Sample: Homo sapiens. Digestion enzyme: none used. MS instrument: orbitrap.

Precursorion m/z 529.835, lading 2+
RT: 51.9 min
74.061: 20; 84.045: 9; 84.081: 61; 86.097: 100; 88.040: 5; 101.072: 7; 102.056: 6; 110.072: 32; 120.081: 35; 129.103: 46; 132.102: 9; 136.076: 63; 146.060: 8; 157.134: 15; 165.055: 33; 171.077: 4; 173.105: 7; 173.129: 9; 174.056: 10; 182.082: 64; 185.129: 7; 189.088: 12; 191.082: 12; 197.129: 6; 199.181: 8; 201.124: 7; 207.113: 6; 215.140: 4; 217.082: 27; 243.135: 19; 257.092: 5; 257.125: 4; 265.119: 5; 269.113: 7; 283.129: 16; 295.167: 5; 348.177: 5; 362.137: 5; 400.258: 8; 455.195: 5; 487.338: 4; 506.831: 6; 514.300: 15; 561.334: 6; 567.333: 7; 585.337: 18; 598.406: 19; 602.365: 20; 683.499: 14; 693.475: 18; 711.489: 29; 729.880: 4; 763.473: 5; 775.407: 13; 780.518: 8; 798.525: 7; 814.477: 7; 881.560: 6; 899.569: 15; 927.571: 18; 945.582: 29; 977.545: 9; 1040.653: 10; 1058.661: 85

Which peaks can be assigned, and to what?
y1: 132.102
y3: 348.177
y8: 945.582
b5: 598.406
b6: 711.489
b7: 798.525
b8: 927.571
y2-H2O: 243.135
y7-H2O: 814.477
b6-H2O: 693.475
b7-H2O: 780.518
a2: 199.181
a6: 683.499
a8: 899.569
parent: 1058.661
Imm-E-H2O: 84.045
Imm-K-NH3: 84.081
Imm-L/I: 86.097
Imm-E: 102.056

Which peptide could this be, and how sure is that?
LLRSKISEL, fairly high, 95%

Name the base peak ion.
m/z 86.097 = Imm-L/I; the immonium ion of leucine or isoleucine.

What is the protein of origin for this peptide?
Intraflagellar transport protein 74 homolog (IFT74, Q96LB3), residues 100 to 108.